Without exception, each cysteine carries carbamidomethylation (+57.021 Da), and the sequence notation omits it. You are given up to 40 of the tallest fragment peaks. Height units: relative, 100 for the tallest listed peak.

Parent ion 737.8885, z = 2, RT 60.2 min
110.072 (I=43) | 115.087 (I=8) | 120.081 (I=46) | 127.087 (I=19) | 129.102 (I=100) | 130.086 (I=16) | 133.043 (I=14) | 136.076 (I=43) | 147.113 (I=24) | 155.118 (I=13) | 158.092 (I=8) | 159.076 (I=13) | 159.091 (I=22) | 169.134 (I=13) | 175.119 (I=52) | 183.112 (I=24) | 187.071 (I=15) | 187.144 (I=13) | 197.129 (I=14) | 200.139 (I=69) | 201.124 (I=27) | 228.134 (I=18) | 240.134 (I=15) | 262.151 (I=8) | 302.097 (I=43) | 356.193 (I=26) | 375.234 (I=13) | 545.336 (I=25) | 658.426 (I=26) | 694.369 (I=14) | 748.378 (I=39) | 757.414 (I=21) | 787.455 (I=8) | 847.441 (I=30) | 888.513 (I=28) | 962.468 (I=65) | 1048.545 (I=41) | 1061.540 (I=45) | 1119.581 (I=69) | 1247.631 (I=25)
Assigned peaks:
mz,ion
175.119,y1
262.151,y2
375.234,y3
545.336,y5
658.426,y6
888.513,y8
1048.545,y9
1119.581,y10
1247.631,y11
228.134,b2
356.193,b3
158.092,y1-NH3
200.139,a2
133.043,immonium C(cam)
Match: NLQACTEIGLISR, very strong, 99%
Elemental formula: C61H107N19O21S
Theoretical neutral mass: 1473.7610 Da
Precursor mass error: +1.0 ppm
Matched intensity: 36%
Backbone bonds with an ion: 9 of 12
Organism: Dreissena polymorpha

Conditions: The sample was obtained from Dreissena polymorpha. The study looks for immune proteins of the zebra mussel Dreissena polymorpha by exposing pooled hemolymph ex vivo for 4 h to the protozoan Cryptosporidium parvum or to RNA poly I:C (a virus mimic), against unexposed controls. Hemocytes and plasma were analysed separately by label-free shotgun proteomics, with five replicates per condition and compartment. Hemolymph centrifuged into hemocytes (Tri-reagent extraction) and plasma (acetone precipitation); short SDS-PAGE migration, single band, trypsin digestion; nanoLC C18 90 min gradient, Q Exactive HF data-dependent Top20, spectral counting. Digestion enzyme: trypsin. MS used: Q Exactive HF.